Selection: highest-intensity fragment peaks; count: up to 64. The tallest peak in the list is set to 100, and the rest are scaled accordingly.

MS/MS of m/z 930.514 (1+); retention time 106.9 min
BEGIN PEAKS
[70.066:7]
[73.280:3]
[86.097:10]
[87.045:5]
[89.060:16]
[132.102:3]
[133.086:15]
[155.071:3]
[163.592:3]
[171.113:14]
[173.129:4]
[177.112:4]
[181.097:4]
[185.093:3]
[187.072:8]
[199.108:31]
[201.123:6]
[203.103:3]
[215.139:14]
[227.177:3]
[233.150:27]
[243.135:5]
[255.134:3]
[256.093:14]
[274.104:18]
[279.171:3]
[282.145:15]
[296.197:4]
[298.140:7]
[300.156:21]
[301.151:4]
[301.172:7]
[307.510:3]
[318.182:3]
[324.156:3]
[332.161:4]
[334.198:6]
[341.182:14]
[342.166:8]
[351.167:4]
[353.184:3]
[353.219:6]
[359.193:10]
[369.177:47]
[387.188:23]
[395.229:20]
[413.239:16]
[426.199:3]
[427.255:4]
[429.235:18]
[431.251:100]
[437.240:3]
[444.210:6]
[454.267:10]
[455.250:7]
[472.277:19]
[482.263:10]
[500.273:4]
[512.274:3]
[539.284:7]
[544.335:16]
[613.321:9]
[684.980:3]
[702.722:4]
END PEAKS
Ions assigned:
| m/z | ion |
|---|---|
| 132.10 | y1 +L |
| 233.15 | y2 +T |
| 334.20 | y3 +T |
| 431.25 | y4 +P |
| 544.34 | y5 +L |
| 187.07 | b2 +GE |
| 274.10 | b3 +S |
| 387.19 | b4 +I |
| 500.27 | b5 +L |
| 215.14 | y2-H2O |
| 413.24 | y4-H2O |
| 369.18 | b4-H2O |
| 482.26 | b5-H2O |
| 359.19 | a4 |
| 472.28 | a5 |
| 171.11 | int. PT-CO |
| 173.13 | int. SI-CO |
| 181.10 | int. PT-H2O |
| 185.09 | int. TT-H2O |
| 199.11 | int. PT |
| 201.12 | int. SI |
| 203.10 | int. TT |
| 227.18 | int. IL |
| 282.15 | int. PTT-H2O |
| 300.16 | int. PTT |
| 70.07 | imm. P |
| 86.10 | imm. L/I |
Best candidate: GESILPTTL
Confidence: 99%
Chemical formula: C41H71N9O15 | Monoisotopic mass: 929.5070 Da | Intensity explained: 65% | Backbone bonds with an ion: 7 of 8 | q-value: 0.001 | Protein's organism: Homo sapiens

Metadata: Sample source (organism): Homo sapiens. Was there a digestion step? No, the peptides were measured without protease treatment. The instrument was Q Exactive HF, and the fragmentation method was HCD.